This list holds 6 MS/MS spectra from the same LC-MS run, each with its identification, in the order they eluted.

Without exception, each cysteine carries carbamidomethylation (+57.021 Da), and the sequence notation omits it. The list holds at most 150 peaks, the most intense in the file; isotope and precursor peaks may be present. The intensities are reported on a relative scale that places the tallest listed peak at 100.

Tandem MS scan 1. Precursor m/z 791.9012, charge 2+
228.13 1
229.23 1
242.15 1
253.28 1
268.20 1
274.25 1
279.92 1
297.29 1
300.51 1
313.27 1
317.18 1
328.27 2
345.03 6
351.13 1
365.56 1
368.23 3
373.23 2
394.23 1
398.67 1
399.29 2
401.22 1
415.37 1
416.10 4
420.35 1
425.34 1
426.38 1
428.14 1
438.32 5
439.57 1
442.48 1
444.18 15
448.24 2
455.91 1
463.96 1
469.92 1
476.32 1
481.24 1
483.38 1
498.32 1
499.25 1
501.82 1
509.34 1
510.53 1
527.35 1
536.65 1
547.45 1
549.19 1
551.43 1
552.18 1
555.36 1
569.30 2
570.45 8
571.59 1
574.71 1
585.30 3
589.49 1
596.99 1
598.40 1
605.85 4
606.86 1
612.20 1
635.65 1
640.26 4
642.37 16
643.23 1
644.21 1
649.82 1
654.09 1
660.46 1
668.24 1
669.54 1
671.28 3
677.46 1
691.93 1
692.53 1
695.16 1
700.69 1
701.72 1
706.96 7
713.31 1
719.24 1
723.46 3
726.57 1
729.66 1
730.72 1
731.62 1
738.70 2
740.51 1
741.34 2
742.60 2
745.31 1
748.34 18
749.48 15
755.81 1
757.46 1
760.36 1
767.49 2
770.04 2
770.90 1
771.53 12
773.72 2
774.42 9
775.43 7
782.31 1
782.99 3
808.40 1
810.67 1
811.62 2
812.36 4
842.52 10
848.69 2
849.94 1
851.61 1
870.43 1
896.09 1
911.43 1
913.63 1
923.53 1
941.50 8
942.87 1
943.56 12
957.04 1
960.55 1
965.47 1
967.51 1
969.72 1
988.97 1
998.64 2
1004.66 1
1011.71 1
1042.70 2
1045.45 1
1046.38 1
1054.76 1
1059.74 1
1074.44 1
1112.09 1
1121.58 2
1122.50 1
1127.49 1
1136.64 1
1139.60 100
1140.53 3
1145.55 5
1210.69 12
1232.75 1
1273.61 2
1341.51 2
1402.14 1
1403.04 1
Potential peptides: {"VAAMAPVTAEGFQER(+6.02)": "99%"}
Chemical formula: C62[13C]6H109N19O22S
Theoretical neutral mass: 1581.7917 Da
Precursor mass error: -2.4 ppm
Order not shown by the fragments: P6-V7, Q13-R15
Peak assignments:
y3: 438.32
y4: 585.30
y5: 642.37
y6: 771.53
y7: 842.52
y8: 943.56
y10: 1139.60
y10^2+: 570.45
y11: 1210.69
y11^2+: 605.85
y12^2+: 671.28
y13^2+: 706.96
y14^2+: 742.60
b5: 444.18
b7: 640.26
b9: 812.36
b10: 941.50
b11: 998.64
b12: 1145.55
y10-18: 1121.58
b8-18: 723.46
a4: 345.03
a5: 416.10
p-18^2+: 782.99
y5 iso1: 643.23
y10-18 iso1: 1122.50
y10 iso1: 1140.53

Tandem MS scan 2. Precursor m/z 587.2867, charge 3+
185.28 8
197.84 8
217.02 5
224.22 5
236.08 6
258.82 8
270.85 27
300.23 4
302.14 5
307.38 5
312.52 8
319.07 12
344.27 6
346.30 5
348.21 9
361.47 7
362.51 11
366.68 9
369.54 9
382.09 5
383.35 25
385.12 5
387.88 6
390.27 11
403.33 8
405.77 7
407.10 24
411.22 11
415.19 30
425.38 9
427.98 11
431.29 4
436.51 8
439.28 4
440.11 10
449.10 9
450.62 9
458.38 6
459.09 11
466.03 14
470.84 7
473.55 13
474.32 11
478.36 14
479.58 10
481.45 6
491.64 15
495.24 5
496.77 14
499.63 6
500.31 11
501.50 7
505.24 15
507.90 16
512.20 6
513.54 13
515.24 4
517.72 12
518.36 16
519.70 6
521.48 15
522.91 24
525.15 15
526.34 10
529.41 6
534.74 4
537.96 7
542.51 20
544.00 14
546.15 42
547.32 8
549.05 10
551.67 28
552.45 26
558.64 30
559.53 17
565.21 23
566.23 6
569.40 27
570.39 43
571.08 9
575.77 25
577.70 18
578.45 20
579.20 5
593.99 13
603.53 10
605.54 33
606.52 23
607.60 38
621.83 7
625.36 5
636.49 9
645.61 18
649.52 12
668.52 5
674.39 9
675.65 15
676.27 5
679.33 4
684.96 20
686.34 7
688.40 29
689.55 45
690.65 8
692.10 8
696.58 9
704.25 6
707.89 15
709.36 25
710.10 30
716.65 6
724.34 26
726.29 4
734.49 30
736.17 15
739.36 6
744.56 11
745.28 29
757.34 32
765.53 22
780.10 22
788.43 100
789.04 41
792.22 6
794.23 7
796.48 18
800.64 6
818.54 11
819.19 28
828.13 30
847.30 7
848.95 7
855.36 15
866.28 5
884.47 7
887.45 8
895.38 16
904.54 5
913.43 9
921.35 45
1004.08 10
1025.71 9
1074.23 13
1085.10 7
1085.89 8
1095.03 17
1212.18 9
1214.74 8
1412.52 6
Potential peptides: {"SPSAEDVAGVLESYHAK": "90%"}
Chemical formula: C76H118N20O28
Theoretical neutral mass: 1758.8424 Da
Precursor mass error: -2.4 ppm
Order not shown by the fragments: S1-P2, E5-V7, G9-V10, Y14-K17
Peak assignments:
y4: 518.36
y5: 605.54
y6: 734.49
y10^2+: 537.96
y13^2+: 709.36
y14^2+: 745.28
y15^2+: 788.43
b2: 185.28
b7: 686.34
b8: 757.34
b10: 913.43
y16-18^2+: 828.13
b6-18 or b12-18^2+: 569.40
b12^2+ or y11-18^2+: 578.45

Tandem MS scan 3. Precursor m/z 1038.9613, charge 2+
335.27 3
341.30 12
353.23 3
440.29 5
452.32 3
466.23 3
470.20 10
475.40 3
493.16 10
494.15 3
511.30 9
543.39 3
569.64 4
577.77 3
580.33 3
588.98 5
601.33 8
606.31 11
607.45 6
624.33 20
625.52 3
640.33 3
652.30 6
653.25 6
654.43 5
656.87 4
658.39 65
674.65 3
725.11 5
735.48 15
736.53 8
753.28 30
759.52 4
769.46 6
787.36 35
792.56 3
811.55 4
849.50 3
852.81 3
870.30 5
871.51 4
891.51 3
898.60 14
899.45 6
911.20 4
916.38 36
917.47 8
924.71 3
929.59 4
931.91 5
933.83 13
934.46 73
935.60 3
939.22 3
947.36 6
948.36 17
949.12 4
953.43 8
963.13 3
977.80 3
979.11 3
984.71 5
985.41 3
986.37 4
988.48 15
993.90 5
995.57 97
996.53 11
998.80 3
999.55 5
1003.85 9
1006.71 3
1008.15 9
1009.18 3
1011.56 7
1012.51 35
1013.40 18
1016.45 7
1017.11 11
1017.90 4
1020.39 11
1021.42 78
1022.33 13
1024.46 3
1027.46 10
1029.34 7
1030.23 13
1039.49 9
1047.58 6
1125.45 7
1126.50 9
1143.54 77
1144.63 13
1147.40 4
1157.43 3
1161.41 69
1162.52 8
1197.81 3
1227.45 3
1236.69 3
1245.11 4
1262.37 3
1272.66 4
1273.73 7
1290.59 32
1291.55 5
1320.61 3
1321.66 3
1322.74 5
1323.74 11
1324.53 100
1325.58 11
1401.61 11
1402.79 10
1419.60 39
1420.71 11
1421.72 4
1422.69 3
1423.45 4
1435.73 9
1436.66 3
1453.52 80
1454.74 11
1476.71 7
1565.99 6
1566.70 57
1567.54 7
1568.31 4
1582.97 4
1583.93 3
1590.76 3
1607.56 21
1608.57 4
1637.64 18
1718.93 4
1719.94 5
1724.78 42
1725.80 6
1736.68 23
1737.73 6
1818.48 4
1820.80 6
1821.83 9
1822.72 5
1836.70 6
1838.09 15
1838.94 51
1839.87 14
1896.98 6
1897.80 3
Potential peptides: {"THNSALEYNIFEGMECR(+6.02)": "99%"}
Chemical formula: C81[13C]6H131N25O30S2
Theoretical neutral mass: 2075.9136 Da
Precursor mass error: -2.7 ppm
Order not shown by the fragments: N9-I10, C16-R17
Peak assignments:
y2: 341.30
y3: 470.20
y4: 601.33
y5: 658.39
y6: 787.36
y7: 934.46
y9: 1161.41
y10: 1324.53
y11: 1453.52
y12: 1566.70
y13: 1637.64
y14: 1724.78
y15: 1838.94
y16^2+: 988.48
b3: 353.23
b4: 440.29
b5: 511.30
b6: 624.33
b7: 753.28
b8: 916.38
b10: 1143.54
b11: 1290.59
b12: 1419.60
b13: 1476.71
b14: 1607.56
b15: 1736.68
y5-18: 640.33
y8-18: 1029.34
y15-18: 1820.80
y15-17: 1821.83
b5-18: 493.16
b6-18: 606.31
b9-18: 1012.51
b10-18: 1125.45
b10-17: 1126.50
b11-18: 1272.66
b12-18: 1401.61
b14-17: 1590.76
p-18^2+: 1030.23
b6-18 iso1: 607.45
b6 iso1: 625.52
b8 iso1: 917.47
y7 iso1: 935.60
b10 iso1: 1144.63
y9 iso1: 1162.52
b11 iso1: 1291.55
y10 iso1: 1325.58
b12-18 iso1: 1402.79
b12 iso1: 1420.71
y12 iso1: 1567.54
b14 iso1: 1608.57
y14 iso1: 1725.80
b15 iso1: 1737.73
y15-17 iso1: 1822.72
y15 iso1: 1839.87

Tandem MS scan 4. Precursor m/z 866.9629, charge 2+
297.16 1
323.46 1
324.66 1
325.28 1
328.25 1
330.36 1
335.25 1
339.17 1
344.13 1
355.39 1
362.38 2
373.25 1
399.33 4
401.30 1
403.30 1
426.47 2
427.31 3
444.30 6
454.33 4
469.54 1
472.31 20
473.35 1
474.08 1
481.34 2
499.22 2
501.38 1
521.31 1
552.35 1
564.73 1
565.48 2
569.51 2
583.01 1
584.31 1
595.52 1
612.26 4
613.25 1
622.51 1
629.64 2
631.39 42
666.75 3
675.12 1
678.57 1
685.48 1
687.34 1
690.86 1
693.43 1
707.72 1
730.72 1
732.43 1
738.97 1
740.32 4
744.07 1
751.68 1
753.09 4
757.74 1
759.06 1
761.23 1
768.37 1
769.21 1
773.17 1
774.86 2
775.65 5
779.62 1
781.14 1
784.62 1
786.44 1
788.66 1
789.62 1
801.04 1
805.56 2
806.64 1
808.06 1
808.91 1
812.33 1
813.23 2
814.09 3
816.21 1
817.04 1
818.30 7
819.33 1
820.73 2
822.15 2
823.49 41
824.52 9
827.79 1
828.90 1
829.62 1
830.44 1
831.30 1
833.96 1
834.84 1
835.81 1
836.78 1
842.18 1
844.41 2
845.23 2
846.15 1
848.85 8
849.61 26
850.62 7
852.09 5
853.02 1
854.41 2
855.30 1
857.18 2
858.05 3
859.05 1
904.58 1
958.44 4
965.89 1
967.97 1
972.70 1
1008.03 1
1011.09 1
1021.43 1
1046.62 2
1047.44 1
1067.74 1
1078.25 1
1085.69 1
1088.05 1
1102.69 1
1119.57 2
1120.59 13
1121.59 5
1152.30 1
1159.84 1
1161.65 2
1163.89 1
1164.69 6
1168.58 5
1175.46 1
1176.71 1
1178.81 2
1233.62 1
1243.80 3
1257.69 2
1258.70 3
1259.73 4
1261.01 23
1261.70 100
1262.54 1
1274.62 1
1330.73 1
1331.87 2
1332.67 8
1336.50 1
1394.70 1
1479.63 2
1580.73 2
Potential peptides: {"GPVFAPPYEPLPESVK(+6.02)": "98%"}
Chemical formula: C77[13C]6H123N17O23
Theoretical neutral mass: 1731.9179 Da
Precursor mass error: -3.8 ppm
Order not shown by the fragments: G1-V3, P7-E9, P10-L11, P12-K16
Peak assignments:
y5: 565.48
y7: 775.65
y10: 1164.69
y11: 1261.70
y11^2+: 631.39
y12: 1332.67
y13^2+: 740.32
b5: 472.31
b9: 958.44
b11: 1168.58
y11-18: 1243.80
b5-18: 454.33
a5: 444.30
p-18^2+: 858.05
b5 iso1: 473.35
y11 iso1: 1262.54

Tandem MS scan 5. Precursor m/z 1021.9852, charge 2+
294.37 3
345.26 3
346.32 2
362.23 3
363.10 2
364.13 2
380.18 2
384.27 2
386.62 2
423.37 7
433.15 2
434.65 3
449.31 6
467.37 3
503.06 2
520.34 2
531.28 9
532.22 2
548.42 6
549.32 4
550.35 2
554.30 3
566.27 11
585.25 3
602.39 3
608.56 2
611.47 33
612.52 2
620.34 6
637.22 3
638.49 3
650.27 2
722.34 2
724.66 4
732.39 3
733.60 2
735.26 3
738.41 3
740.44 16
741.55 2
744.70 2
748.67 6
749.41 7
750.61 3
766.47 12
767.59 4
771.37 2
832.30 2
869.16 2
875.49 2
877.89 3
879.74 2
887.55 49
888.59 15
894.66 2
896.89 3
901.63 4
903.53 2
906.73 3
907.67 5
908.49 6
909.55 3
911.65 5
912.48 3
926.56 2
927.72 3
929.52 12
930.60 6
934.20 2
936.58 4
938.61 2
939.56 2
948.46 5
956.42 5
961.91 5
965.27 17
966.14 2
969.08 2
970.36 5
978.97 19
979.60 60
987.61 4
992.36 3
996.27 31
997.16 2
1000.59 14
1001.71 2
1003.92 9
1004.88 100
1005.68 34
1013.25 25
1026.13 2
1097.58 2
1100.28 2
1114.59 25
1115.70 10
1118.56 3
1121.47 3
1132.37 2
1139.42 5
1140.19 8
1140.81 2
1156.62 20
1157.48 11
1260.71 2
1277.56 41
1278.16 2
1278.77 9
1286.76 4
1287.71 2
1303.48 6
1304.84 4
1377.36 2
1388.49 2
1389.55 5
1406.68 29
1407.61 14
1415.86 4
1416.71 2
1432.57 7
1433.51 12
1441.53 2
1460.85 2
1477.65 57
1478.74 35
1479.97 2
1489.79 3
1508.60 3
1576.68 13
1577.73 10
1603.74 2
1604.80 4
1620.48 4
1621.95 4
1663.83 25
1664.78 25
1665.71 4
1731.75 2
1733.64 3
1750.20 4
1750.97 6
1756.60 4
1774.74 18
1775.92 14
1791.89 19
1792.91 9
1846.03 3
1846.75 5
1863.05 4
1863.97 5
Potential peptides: {"NHQSVAEYNIFEGMELR(+6.02)": "99%"}
Chemical formula: C82[13C]6H133N25O29S
Theoretical neutral mass: 2041.9623 Da
Precursor mass error: -3.2 ppm
Order not shown by the fragments: none
Peak assignments:
y2: 294.37
y3: 423.37
y4: 554.30
y5: 611.47
y6: 740.44
y7: 887.55
y8: 1000.59
y9: 1114.59
y10: 1277.56
y11: 1406.68
y12: 1477.65
y13: 1576.68
y14: 1663.83
y15: 1791.89
y16^2+: 965.27
b3: 380.18
b4: 467.37
b5: 566.27
b6: 637.22
b7: 766.47
b8: 929.52
b10: 1156.62
b12: 1432.57
b13: 1489.79
b16: 1863.05
y9-17: 1097.58
y15-17: 1774.74
b3-18: 362.23
b4-18: 449.31
b5-18: 548.42
b6-17: 620.34
b7-17: 749.41
b14-17: 1603.74
b15-18: 1731.75
a7: 738.41
p-18^2+: 1013.25
y5 iso1: 612.52
y6 iso1: 741.55
b7 iso1: 767.59
y7 iso1: 888.59
b8 iso1: 930.60
y8 iso1: 1001.71
y9 iso1: 1115.70
b10 iso1: 1157.48
y11 iso1: 1407.61
y12 iso1: 1478.74
y13 iso1: 1577.73
y14 iso1: 1664.78
y15-17 iso1: 1775.92
y15 iso1: 1792.91
b16 iso1: 1863.97

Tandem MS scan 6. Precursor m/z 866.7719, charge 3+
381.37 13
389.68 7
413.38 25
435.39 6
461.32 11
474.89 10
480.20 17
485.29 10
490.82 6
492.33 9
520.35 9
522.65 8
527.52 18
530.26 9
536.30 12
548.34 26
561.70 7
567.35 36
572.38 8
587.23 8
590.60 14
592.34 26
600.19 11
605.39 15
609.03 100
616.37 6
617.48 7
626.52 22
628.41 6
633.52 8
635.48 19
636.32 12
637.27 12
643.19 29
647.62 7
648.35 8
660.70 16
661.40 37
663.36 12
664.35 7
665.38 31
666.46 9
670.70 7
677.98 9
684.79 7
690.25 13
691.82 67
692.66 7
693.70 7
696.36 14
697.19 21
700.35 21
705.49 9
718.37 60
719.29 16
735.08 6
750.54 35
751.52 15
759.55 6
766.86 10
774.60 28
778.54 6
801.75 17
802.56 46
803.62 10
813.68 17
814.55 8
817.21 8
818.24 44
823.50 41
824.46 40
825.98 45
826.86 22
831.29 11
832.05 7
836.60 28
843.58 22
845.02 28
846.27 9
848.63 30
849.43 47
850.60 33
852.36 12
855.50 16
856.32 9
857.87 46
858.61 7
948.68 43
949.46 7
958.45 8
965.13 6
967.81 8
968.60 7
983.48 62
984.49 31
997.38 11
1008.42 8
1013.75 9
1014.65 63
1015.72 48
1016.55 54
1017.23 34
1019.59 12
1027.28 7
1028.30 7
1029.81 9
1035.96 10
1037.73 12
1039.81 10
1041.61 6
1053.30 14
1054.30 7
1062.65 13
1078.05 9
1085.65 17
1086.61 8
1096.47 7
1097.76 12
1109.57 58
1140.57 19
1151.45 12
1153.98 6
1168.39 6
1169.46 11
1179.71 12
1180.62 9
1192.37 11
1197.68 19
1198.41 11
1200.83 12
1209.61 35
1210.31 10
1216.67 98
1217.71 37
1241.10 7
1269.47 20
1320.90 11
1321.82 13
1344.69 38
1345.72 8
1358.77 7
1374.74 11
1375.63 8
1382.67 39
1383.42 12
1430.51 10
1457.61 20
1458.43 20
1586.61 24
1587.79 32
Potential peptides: {"HGLEVSEMAVSELPGNPNAVWTVR(+6.02)": "90%"}
Chemical formula: C107[13C]6H178N32O36S
Theoretical neutral mass: 2597.3004 Da
Precursor mass error: -2.5 ppm
Order not shown by the fragments: H1-V5, S6-M8, A9-V10, P14-G15, P17-V20, T22-V23
Peak assignments:
y3: 381.37
y4: 567.35
y8: 948.68
y8^2+: 474.89
y9: 1062.65
y11: 1216.67
y11^2+: 609.03
y12^2+: 665.38
y16^2+: 858.61
b5: 536.30
b10^2+: 527.52
b11: 1140.57
b12: 1269.47
b12^2+: 635.48
b13: 1382.67
b13^2+: 691.82
b16^2+: 825.98
b20^2+: 1016.55
b21^2+: 1109.57
b23^2+: 1209.61
b6-18: 605.39
y11 iso1: 1217.71

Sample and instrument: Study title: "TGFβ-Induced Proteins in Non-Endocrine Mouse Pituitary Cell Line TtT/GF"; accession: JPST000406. Sample origin: Mus musculus. Experimental condition: strain: TtT/GF; material: cultured cells; silac mix: vehicle (light) and TGFβ (heavy); fraction: fraction 5. Digested with trypsin. The data come from LTQ Orbitrap. Fragment tolerance: 0.5 m/z.